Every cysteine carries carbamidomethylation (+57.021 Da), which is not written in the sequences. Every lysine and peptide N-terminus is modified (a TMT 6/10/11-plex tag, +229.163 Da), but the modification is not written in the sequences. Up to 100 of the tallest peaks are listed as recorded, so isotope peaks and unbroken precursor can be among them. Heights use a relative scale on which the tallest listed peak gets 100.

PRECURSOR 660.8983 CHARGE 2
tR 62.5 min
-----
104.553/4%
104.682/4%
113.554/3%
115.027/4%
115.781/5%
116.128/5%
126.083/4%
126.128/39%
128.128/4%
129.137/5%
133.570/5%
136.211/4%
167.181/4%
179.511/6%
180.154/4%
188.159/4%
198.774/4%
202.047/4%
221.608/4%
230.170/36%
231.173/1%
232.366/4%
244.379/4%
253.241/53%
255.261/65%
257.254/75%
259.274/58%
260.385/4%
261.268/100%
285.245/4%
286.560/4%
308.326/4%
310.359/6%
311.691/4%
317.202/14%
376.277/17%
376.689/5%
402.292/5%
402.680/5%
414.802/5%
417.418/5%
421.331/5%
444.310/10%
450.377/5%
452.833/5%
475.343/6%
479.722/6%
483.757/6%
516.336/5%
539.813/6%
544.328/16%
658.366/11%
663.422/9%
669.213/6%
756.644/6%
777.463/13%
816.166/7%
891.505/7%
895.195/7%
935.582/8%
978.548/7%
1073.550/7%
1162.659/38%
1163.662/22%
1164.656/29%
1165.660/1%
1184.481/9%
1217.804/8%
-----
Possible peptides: {"SLNNSTVK": "90%"}
PTMs: only the fixed ones
Theoretical neutral mass: 1319.7815 Da
Precursor error: +0.4 ppm
Intensity explained: 22%
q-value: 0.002
From protein: LisH domain-containing protein (MGAL_10B032743, A0A8B6G1G9)
Location: 895-902
Species: Mytilus galloprovincialis
Residues the ladder does not order: S5-T6
Annotated peaks:
126.128: reporter
128.128: reporter
129.137: reporter
230.170: whole tag
231.173: whole tag isotope
317.202: b(1)
376.277: y(1)
402.292: a(2)
475.343: y(2)
516.336: a(3)
544.328: b(3)
658.366: b(4)
663.422: y(4)
777.463: y(5)
891.505: y(6)

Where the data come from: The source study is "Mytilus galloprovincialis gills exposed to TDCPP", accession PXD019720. Species: Mytilus galloprovincialis. The digest was prepared with trypsin. Recorded on LTQ Orbitrap Elite.